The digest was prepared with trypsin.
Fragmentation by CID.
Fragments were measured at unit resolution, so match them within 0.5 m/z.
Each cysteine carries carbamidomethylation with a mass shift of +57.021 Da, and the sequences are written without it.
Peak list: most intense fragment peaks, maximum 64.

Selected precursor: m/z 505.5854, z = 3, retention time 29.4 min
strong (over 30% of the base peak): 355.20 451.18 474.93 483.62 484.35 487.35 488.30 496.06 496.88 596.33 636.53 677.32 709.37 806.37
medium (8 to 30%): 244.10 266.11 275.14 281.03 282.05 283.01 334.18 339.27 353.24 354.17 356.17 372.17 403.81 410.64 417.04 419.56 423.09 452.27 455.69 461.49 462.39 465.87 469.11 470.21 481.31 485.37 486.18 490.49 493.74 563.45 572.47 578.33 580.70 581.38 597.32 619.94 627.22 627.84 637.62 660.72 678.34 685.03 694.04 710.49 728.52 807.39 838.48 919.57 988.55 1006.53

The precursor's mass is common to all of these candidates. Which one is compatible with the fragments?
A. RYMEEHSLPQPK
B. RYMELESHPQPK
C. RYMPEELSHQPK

C, namely RYMPEELSHQPK. b and y ion matches: 12 for A, 9 for B and 18 for C.

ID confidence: 0.99
Peak assignments: 596.33 (y5); 806.37 (b6); 451.18 (b3); 636.53 (b10²⁺); 677.32 (b5); 355.20 (y6²⁺); 709.37 (y6); 484.35 (y8²⁺); 597.32 (y5+i); 807.39 (b6+i); 838.48 (y7); 678.34 (b5+i); 452.27 (b3+i); 572.47 (b9²⁺); 244.10 (y2); 578.33 (y5-H2O); 563.45 (b9-H2O²⁺); 710.49 (y6+i); 403.81 (b6²⁺); 1006.53 (b8); 372.17 (y3); 339.27 (b5²⁺); 685.03 (b11²⁺)